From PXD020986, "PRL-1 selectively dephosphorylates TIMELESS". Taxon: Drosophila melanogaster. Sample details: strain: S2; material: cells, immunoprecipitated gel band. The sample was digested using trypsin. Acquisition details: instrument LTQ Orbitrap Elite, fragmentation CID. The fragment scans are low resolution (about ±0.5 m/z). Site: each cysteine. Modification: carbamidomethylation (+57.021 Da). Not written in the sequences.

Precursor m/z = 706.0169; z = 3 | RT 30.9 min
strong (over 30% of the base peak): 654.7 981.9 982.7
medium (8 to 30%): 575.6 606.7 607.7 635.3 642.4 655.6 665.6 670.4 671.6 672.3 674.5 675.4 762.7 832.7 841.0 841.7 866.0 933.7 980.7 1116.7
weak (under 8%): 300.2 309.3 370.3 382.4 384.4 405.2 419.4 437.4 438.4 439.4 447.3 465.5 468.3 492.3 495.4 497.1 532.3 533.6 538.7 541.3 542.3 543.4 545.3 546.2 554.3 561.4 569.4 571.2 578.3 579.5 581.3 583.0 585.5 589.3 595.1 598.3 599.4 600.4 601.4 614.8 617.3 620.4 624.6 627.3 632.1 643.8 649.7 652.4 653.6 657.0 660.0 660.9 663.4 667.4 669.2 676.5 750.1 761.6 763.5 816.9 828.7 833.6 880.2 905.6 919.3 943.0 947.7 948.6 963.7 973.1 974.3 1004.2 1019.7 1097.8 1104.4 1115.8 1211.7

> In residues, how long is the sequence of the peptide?
Peptide length = 23 residues.

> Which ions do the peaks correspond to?
606.7 is y13^2+, 635.3 is y14^2+, 654.7 is y21^3+, 981.9 is y21^2+

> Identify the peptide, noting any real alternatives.
GPPGKPGQQGPPGEAGEGGINSK (99%)

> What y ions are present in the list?
y13, y14 and y21.

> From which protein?
Viking, isoform A (vkg, Q9VMV5), residues 144 to 166 (shared; other genes: 1).

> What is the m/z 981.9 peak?
That's y21^2+ at m/z 981.9, in other words the last 21 residues (PGKPGQQGPPGEAGEGGINSK), charge 2+.

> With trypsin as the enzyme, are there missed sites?
None present.